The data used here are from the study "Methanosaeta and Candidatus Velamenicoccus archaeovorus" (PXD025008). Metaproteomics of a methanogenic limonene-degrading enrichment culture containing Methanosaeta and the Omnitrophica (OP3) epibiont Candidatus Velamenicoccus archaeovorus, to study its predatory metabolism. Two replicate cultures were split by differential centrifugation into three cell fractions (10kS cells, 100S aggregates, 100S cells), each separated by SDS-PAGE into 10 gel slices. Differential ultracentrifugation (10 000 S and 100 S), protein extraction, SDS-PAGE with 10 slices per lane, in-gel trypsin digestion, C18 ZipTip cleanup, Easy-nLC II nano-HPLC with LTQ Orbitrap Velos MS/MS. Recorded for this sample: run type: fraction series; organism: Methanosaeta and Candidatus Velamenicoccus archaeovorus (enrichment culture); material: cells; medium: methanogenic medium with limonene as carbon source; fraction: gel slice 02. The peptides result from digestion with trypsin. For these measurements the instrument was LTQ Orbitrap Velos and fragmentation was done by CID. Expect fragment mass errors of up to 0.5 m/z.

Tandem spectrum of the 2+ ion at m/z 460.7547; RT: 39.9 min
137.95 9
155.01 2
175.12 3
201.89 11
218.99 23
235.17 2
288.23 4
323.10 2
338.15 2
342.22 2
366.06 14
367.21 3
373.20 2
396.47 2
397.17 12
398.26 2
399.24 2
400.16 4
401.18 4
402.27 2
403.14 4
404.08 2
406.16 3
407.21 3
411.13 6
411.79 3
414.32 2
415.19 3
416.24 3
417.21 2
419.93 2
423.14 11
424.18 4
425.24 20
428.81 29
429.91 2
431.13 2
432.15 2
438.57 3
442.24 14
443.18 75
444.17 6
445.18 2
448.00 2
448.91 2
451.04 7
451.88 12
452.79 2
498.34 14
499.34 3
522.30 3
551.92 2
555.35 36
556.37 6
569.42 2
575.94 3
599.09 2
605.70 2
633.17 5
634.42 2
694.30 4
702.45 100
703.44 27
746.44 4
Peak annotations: [(702.45, "y6"), (555.35, "y5"), (703.44, "y6 isotope"), (218.99, "b2"), (425.24, "y7++"), (498.34, "y4"), (366.06, "b3"), (451.88, "p-H2O++"), (423.14, "b4"), (556.37, "y5 isotope"), (633.17, "b6"), (746.44, "b7"), (288.23, "y2"), (401.18, "y3"), (424.18, "b4 isotope"), (175.12, "y1"), (499.34, "y4 isotope"), (367.21, "b3 isotope"), (338.15, "a3")]
Potential peptides: {"AM[Oxidation]FGPILR": 0.99}
Molecular formula: C42H69N11O10S | Share of listed intensity explained: 54% | Cleavages seen: 7 of 7 | Stretches of unproven order: none